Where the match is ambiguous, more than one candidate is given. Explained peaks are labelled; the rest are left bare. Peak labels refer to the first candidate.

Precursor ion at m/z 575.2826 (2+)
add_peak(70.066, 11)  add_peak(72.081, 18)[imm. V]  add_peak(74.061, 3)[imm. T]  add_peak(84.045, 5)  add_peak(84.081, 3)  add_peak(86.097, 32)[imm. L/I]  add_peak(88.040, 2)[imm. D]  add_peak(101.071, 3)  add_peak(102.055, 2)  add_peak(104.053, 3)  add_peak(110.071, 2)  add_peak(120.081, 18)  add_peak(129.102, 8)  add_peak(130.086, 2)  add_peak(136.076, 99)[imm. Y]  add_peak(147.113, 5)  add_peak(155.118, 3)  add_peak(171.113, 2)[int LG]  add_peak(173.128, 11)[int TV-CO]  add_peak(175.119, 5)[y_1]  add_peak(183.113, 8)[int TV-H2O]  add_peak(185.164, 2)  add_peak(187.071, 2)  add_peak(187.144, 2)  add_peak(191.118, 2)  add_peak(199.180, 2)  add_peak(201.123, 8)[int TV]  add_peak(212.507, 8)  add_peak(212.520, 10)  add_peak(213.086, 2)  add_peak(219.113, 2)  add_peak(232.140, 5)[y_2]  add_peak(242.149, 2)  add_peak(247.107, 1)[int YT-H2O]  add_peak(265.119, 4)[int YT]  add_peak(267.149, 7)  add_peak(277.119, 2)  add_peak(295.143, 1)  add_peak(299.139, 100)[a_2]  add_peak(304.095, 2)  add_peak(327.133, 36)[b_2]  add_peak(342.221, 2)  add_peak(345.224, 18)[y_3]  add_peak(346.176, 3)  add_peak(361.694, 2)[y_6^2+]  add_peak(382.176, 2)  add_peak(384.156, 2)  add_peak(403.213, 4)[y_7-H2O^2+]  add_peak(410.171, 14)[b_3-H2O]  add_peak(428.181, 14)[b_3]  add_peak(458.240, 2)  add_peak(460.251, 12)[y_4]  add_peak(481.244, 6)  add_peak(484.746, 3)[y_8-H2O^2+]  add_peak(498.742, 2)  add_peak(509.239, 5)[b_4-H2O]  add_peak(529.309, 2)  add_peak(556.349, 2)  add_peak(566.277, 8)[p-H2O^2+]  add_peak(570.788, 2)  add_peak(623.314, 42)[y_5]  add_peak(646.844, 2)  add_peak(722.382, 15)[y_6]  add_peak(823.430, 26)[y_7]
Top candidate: YYTVYDLGR 0.99
Molecular formula: C54H76N12O16; Bond coverage: 7 of 8; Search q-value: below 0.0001; Species: Cryptococcus neoformans; Residues the ladder does not order: none

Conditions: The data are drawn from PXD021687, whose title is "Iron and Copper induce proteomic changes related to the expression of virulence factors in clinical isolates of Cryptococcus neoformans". Species: Cryptococcus neoformans VNI. The sample: strain: clinical isolate 2807 (VNI); material: cytoplasmic protein extract of yeast cells; medium: minimal medium. Proteins were cut into peptides with trypsin. Spectra were acquired on Q Exactive HF.